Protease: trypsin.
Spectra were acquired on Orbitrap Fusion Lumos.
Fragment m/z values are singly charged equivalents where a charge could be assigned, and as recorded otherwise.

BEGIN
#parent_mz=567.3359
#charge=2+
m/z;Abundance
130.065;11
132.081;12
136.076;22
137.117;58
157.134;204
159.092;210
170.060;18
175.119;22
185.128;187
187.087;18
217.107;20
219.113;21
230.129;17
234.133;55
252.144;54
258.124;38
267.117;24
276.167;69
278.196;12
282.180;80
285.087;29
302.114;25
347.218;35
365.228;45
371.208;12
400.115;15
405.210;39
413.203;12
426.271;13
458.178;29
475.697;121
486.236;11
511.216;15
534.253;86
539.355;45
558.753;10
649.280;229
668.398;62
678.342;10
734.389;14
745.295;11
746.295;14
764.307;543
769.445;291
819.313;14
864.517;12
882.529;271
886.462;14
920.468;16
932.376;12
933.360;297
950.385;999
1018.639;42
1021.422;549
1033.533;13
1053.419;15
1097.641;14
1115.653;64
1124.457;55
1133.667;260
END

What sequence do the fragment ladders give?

At charge 2+, a precursor m/z of 567.3359 gives a neutral mass of 1132.657 Da.

y series from the C-terminal end, starting value H2O + H+ (19.018):
y1 185.128: +166.110 = R(+10.01)
y3 426.271: +241.143 = perhaps L/I + Q (order unknown)
y4 539.355: +113.084 = L/I
y5 668.398: +129.043 = E
y6 769.445: +101.047 = T
y7 882.529: +113.084 = L/I
y8 1018.639: +136.110 = K(+8.01)
Intact peptide (MH+) less the final y ion: 115.03 = D

The b ladder begins at 1.007 (a proton) and is read from the N-terminus:
b 252.144: +251.137 = unidentified residues
b 365.228: +113.084 = L/I

Result: DK[+8.0142]LTEL[gap 241.143]R[+10.0083], incomplete where a mass is shown. Mass does not tell L from I, so L stands for either.

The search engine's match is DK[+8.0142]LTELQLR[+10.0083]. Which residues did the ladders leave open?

241.143 Da is QL, whose residues add up to 241.143.
Total: 1132.657 Da calculated, 1132.657 Da from the precursor.

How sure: confident, 99%
What each peak is:
- y1, 185.128
- y3, 426.271
- y4, 539.355
- y5, 668.398
- y6, 769.445
- y7, 882.529
- y8, 1018.639
- b2, 252.144
- b3, 365.228
- y7-H2O, 864.517
- b2-H2O, 234.133
- b3-H2O, 347.218
- prec, 1133.667